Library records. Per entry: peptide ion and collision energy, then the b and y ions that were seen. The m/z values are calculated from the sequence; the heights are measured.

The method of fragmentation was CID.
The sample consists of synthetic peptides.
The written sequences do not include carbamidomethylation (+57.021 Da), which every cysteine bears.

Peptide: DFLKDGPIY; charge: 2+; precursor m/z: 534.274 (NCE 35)
BEGIN PEAKS
(182.081;390) "y1"
(263.103;540) "b2"
(295.165;20) "y2"
(376.187;260) "b3"
(387.195;70) "b7²⁺"
(392.218;90) "y3"
(403.226;50) "y7²⁺"
(443.737;100) "b8²⁺"
(449.239;50) "y4"
(476.761;50) "y8²⁺"
(504.282;60) "b4"
(564.266;120) "y5"
(619.309;40) "b5"
(676.330;80) "b6"
(692.361;650) "y6"
(773.383;20) "b7"
(805.445;1000) "y7"
(886.467;970) "b8"
END PEAKS

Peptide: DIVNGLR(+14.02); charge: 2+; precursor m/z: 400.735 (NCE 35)
BEGIN PEAKS
(189.135;250) "y1"
(229.118;510) "b2"
(286.679;80) "y5²⁺"
(302.219;20) "y2"
(328.187;180) "b3"
(343.221;10) "y6²⁺"
(359.240;100) "y3"
(442.230;40) "b4"
(473.283;400) "y4"
(499.251;10) "b5"
(572.352;1000) "y5"
(612.335;10) "b6"
END PEAKS

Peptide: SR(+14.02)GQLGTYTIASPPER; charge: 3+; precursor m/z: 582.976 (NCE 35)
BEGIN PEAKS
(175.119;20) "y1"
(249.637;90) "y4²⁺"
(293.153;20) "y5²⁺"
(304.162;20) "y2"
(328.672;10) "y6²⁺"
(357.698;10) "b7²⁺"
(385.214;110) "y7²⁺"
(401.214;50) "y3"
(435.738;70) "y8²⁺"
(439.230;30) "b8²⁺"
(443.236;20) "b4"
(489.754;230) "b9²⁺"
(498.267;770) "y4"
(517.269;30) "y9²⁺"
(546.296;840) "b10²⁺"
(556.320;110) "b5"
(567.793;140) "y10²⁺"
(585.299;20) "y5"
(613.342;10) "b6"
(625.330;810) "b12²⁺"
(656.336;1000) "y6"
(673.857;10) "b13²⁺"
(714.389;40) "b7"
(769.420;100) "y7"
(786.904;20) "b15²⁺"
(830.444;20) "y15²⁺"
(870.468;50) "y8"
(877.453;50) "b8"
(978.500;60) "b9"
(1091.584;20) "b10"
(1162.621;10) "b11"
(1249.654;20) "b12"
END PEAKS

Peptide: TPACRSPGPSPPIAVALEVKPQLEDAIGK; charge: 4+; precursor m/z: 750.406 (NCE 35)
BEGIN PEAKS
(373.208;20) "y7²⁺"
(388.255;20) "y4"
(414.195;20) "b8²⁺"
(462.721;20) "b9²⁺"
(485.764;30) "y9²⁺"
(503.282;20) "y5"
(504.287;20) "y14³⁺"
(506.237;80) "b10²⁺"
(537.310;10) "y15³⁺"
(549.811;40) "y10²⁺"
(554.764;70) "b11²⁺"
(560.989;10) "y16³⁺"
(586.277;20) "b5"
(599.346;90) "y11²⁺"
(603.290;30) "b12²⁺"
(631.035;40) "y18³⁺"
(632.325;40) "y6"
(659.832;80) "b13²⁺"
(663.867;1000) "y12²⁺"
(673.309;60) "b6"
(677.035;60) "b20³⁺"
(692.396;30) "y20³⁺"
(695.351;110) "b14²⁺"
(720.409;120) "y13²⁺"
(724.747;50) "y21³⁺"
(743.755;20) "y22³⁺"
(770.361;30) "b7"
(776.105;70) "y23³⁺"
(780.404;90) "b16²⁺"
(789.767;30) "b23³⁺"
(805.116;20) "y24³⁺"
(805.462;100) "y15²⁺"
(827.383;90) "b8"
(832.781;30) "b24³⁺"
(836.946;40) "b17²⁺"
(840.980;50) "y16²⁺"
(857.150;80) "y25³⁺"
(871.123;50) "b25³⁺"
(873.468;30) "y8"
(894.802;30) "b26³⁺"
(897.522;60) "y17²⁺"
(901.467;160) "b18²⁺"
(910.493;80) "y26³⁺"
(924.436;40) "b9"
(932.497;20) "b27³⁺"
(934.172;650) "y27³⁺"
(946.049;410) "y18²⁺"
(951.001;50) "b19²⁺"
(951.504;120) "b28³⁺"
(966.523;70) "y28³⁺"
(970.520;260) "y9"
(994.575;410) "y19²⁺"
(1011.468;220) "b10"
(1038.091;70) "y20²⁺"
(1086.617;50) "y21²⁺"
(1098.615;30) "y10"
(1108.520;20) "b11"
(1115.128;20) "y22²⁺"
(1163.654;20) "y23²⁺"
(1197.684;10) "y11"
(1326.726;10) "y12"
(1341.700;10) "b26²⁺"
END PEAKS

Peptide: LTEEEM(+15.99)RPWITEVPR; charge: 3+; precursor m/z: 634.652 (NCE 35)
BEGIN PEAKS
(215.139;50) "b2"
(272.172;10) "y2"
(371.240;50) "y3"
(453.205;20) "b7²⁺"
(473.224;20) "b4"
(499.277;30) "y8²⁺"
(500.283;60) "y4"
(501.732;10) "b8²⁺"
(577.327;80) "y9²⁺"
(594.771;60) "b9²⁺"
(601.330;210) "y5"
(602.267;100) "b5"
(651.313;180) "b10²⁺"
(701.837;20) "b11²⁺"
(714.414;50) "y6"
(715.366;200) "y11²⁺"
(749.302;20) "b6"
(766.359;20) "b12²⁺"
(779.888;340) "y12²⁺"
(844.409;1000) "y13²⁺"
(894.933;240) "y14²⁺"
(900.494;240) "y7"
(905.403;20) "b7"
(997.547;20) "y8"
(1188.535;10) "b9"
END PEAKS

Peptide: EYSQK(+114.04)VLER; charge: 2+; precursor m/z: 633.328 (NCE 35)
BEGIN PEAKS
(293.113;70) "b2"
(304.162;560) "y2"
(379.730;40) "y5²⁺"
(380.145;40) "b3"
(417.246;860) "y3"
(443.759;110) "y6²⁺"
(487.275;1000) "y7²⁺"
(508.204;20) "b4"
(516.314;690) "y4"
(568.807;240) "y8²⁺"
(750.342;110) "b5"
(758.452;440) "y5"
(849.410;140) "b6"
(886.510;140) "y6"
(962.494;180) "b7"
(973.543;330) "y7"
(1091.537;100) "b8"
END PEAKS

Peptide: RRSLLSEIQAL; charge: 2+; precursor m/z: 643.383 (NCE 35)
BEGIN PEAKS
(313.210;70) "b2"
(313.708;20) "b5²⁺"
(331.198;20) "y3"
(357.224;20) "b6²⁺"
(400.242;10) "b3"
(421.746;220) "b7²⁺"
(478.288;70) "b8²⁺"
(513.326;20) "b4"
(542.317;360) "b9²⁺"
(577.836;1000) "b10²⁺"
(626.410;50) "b5"
(842.484;30) "b7"
(955.568;30) "b8"
(1129.658;10) "y10"
END PEAKS

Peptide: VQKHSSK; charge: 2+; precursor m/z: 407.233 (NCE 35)
BEGIN PEAKS
(147.113;86) "y1"
(228.134;552) "b2"
(229.622;103) "y4²⁺"
(234.145;103) "y2"
(293.669;34) "y5²⁺"
(321.177;259) "y3"
(334.180;17) "b6²⁺"
(356.229;155) "b3"
(357.698;345) "y6²⁺"
(458.236;638) "y4"
(493.288;34) "b4"
(580.320;86) "b5"
(586.331;1000) "y5"
(667.352;155) "b6"
(714.389;69) "y6"
END PEAKS

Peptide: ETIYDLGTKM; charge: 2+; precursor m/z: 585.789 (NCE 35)
BEGIN PEAKS
(231.098;70) "b2"
(278.153;310) "y2"
(344.182;80) "b3"
(379.201;130) "y3"
(414.202;50) "y7²⁺"
(436.222;1000) "y4"
(470.744;190) "y8²⁺"
(507.245;70) "b4"
(511.264;230) "b9²⁺"
(521.268;40) "y9²⁺"
(549.307;440) "y5"
(622.272;80) "b5"
(664.333;900) "y6"
(735.356;140) "b6"
(792.377;40) "b7"
(827.397;770) "y7"
(893.425;270) "b8"
(940.481;230) "y8"
(1021.520;370) "b9"
END PEAKS

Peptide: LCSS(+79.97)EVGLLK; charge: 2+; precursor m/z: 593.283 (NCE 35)
BEGIN PEAKS
(260.197;250) "y2"
(274.122;600) "b2"
(361.154;80) "b3"
(373.281;80) "y3"
(413.210;10) "y7²⁺"
(430.302;570) "y4"
(456.726;10) "y8²⁺"
(528.152;50) "b4"
(529.371;250) "y5"
(536.741;860) "y9²⁺"
(657.195;30) "b5"
(658.413;190) "y6"
(756.263;40) "b6"
(813.285;30) "b7"
(825.412;180) "y7"
(912.444;1000) "y8"
(926.369;80) "b8"
(1039.453;80) "b9"
(1072.474;30) "y9"
END PEAKS

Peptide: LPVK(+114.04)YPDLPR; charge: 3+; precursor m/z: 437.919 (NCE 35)
BEGIN PEAKS
(136.589;20) "y2²⁺"
(175.119;10) "y1"
(211.144;50) "b2"
(272.172;130) "y2"
(276.679;20) "b4²⁺"
(299.171;1000) "y5²⁺"
(310.213;40) "b3"
(358.211;400) "b5²⁺"
(380.703;80) "y6²⁺"
(385.256;200) "y3"
(406.737;230) "b6²⁺"
(464.250;100) "b7²⁺"
(500.283;210) "y4"
(501.772;100) "y7²⁺"
(520.792;110) "b8²⁺"
(551.306;300) "y8²⁺"
(552.350;90) "b4"
(597.336;480) "y5"
(599.833;730) "y9²⁺"
(715.414;310) "b5"
(760.399;30) "y6"
END PEAKS

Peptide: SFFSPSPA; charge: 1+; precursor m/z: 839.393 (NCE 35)
BEGIN PEAKS
(274.140;50) "y3"
(371.193;1000) "y4"
(382.176;40) "b3"
(458.225;410) "y5"
(469.208;170) "b4"
(566.261;90) "b5"
(605.293;290) "y6"
(653.293;980) "b6"
(750.346;70) "b7"
END PEAKS

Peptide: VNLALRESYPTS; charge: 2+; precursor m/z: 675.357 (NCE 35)
BEGIN PEAKS
(304.150;380) "y3"
(327.203;10) "b3"
(398.240;20) "b4"
(467.214;260) "y4"
(511.324;20) "b5"
(523.785;10) "b9²⁺"
(568.801;10) "y10²⁺"
(572.311;90) "b10²⁺"
(622.835;220) "b11²⁺"
(667.425;20) "b6"
(796.468;30) "b7"
(839.389;40) "y7"
(883.500;360) "b8"
(952.473;40) "y8"
(1023.511;30) "y9"
(1046.563;1000) "b9"
(1143.616;20) "b10"
END PEAKS

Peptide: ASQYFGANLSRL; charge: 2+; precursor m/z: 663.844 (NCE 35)
BEGIN PEAKS
(287.135;76) "b3"
(288.203;212) "y2"
(375.235;333) "y3"
(439.248;30) "y8²⁺"
(450.198;212) "b4"
(488.319;197) "y4"
(584.809;364) "y10²⁺"
(597.267;424) "b5"
(598.296;682) "b11²⁺"
(602.362;379) "y5"
(628.325;121) "y11²⁺"
(654.288;424) "b6"
(673.399;182) "y6"
(725.325;136) "b7"
(730.421;1000) "y7"
(839.368;91) "b8"
(877.489;667) "y8"
(952.452;273) "b9"
(1039.484;182) "b10"
(1040.552;424) "y9"
END PEAKS